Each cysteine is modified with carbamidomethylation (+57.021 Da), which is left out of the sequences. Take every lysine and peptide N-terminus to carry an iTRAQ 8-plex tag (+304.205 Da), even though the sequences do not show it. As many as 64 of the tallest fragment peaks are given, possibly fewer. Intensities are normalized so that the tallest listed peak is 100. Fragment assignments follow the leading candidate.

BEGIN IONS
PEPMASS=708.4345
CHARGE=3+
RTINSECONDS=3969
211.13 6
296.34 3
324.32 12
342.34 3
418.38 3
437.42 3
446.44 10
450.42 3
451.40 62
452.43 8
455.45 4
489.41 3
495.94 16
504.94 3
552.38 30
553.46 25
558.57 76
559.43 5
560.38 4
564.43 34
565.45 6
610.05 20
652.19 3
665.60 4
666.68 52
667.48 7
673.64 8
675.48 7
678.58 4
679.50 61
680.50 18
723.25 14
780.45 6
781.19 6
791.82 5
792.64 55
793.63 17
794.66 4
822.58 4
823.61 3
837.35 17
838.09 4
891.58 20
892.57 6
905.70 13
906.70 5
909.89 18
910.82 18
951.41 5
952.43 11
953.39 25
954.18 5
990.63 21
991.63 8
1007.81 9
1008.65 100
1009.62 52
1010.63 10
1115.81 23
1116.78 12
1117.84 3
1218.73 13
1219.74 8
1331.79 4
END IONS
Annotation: 418.38 b1 | 451.40 y1 | 452.43 y1 13C | 489.41 b2 | 495.94 b7-H2O++ | 504.94 b7++ | 558.57 y7++ | 564.43 y2 | 565.45 y2 13C | 610.05 b9++ | 666.68 b10++ | 675.48 b4 | 679.50 y3 | 680.50 y3 13C | 723.25 b11++ | 780.45 b12++ | 792.64 y4 | 793.63 y4 13C | 822.58 b5 | 837.35 b13++ | 891.58 b6-H2O | 892.57 b6-H2O 13C | 905.70 y5 | 906.70 y5 13C | 990.63 b7-H2O | 991.63 b7-H2O 13C | 1008.65 b7 | 1009.62 b7 13C | 1115.81 y7 | 1116.78 y7 13C | 1218.73 b9 | 1219.74 b9 13C | 1331.79 b10
ID: LAADFSVPLIIDIK
Chance of being right: 0.99
Alternative assignments: nothing close
PTMs: only the fixed ones | Calculated mass: 2122.2863 Da | Precursor error: -2.2 ppm | Share of listed intensity explained: 75% | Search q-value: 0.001 | Measured neutral mass: 2122.282 Da | Residues the ladder does not order: A3-D4, S6-V7, P8-L9

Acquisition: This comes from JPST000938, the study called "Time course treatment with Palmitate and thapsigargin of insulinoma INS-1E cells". Sampled organism(s): Rattus rattus. Conditions of this sample: material: INS-1E insulinoma cells; strain: INS-1E. Cleavage enzyme: trypsin. These are CID spectra acquired on LTQ Orbitrap Velos. Fragments were measured at unit resolution, so match them within 0.5 m/z.